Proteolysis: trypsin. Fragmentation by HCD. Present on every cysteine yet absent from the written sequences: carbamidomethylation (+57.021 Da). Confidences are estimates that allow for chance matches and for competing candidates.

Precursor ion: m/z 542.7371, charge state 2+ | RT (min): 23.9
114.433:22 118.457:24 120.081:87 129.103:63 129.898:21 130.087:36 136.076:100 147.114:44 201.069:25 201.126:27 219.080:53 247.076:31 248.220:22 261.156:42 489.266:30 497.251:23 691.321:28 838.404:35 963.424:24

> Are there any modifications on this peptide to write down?
No, there is none to report.

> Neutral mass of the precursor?
1083.460 Da, i.e. (m/z − 1.00728) × 2.

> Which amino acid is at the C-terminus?
Lysine, K.

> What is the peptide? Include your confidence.
MDFSDIDNK
Estimated confidence: almost certain, 99%

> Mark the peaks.
120.08 [immonium F], 129.10 [y(1)-H2O], 130.09 [y(1)-NH3], 147.11 [y(1)], 219.08 [a(2)], 247.08 [b(2)], 261.16 [y(2)], 489.27 [y(4)], 691.32 [y(6)], 838.40 [y(7)]

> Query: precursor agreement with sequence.
m/z calculated: 542.7344. Resulting error: +4.9 ppm.